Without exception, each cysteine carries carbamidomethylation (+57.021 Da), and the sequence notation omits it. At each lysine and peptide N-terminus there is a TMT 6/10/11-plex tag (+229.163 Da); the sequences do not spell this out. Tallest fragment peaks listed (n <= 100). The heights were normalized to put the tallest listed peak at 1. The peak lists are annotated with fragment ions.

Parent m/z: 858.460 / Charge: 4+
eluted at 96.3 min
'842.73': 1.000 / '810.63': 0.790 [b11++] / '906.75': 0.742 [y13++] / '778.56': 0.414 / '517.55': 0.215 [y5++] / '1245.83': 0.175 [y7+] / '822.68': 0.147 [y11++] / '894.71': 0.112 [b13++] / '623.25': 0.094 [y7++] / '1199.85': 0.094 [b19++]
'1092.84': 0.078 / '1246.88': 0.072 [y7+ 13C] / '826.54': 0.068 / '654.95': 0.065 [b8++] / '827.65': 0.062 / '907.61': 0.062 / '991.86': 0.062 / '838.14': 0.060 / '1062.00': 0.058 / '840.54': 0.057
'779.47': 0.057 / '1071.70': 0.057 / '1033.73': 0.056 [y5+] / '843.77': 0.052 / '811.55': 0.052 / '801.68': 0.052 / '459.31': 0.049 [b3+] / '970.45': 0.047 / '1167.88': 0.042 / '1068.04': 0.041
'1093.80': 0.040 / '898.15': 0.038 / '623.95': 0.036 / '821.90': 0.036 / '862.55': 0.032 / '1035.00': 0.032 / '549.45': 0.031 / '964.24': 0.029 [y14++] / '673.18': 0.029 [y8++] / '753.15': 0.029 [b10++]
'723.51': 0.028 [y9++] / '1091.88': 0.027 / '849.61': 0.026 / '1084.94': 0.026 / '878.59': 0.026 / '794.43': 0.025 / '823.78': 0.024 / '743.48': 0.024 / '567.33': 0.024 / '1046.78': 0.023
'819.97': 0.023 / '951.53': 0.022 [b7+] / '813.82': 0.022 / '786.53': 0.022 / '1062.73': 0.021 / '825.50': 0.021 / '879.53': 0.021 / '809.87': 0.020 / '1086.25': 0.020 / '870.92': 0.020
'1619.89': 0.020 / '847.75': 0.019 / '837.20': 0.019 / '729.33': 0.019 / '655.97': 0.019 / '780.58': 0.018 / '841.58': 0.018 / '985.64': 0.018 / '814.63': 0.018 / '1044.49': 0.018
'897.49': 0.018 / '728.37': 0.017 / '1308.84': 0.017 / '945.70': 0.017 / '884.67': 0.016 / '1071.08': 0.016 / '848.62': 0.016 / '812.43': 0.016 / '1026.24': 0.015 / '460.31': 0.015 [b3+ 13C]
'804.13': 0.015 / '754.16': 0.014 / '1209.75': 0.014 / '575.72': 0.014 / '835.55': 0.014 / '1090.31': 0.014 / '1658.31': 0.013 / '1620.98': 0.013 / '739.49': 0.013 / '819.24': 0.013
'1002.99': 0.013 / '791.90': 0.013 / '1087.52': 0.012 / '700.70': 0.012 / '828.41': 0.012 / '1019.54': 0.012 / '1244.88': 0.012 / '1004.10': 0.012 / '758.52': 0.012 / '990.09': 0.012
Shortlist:
1. GGDM[Oxidation]SEEKPVDPAPTTVPDGENKK (0.99)
Modified residues: oxidation on M4; Formula: C136[13C]16H248N32[15N]4O50S; Calculated mass: 3429.8109 Da; Matched intensity: 44%; Backbone bonds with an ion: 10 of 23; Source protein: Thioredoxin-related transmembrane protein 2 (Tmx2, Q9D710); Protein positions: 270-293; Organism: Mus musculus; Order not shown by the fragments: G1-D3, M4-E7, P9-V10, P12-A13, P14-T15, P18-D19, G20-K24

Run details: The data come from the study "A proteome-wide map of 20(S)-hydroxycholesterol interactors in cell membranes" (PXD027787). The biological material was derived from Mus musculus. Recorded for this sample: strain: NIH3T3; material: cell lysate; extract: biotinylated 20(S)-hydroxycholesterol probe pulldown; method: TMT10plex labelling, real-time search. The peptides come from proteins digested with trypsin. Which fragmentation method? CID. Fragments were measured at unit resolution, so match them within 0.5 m/z.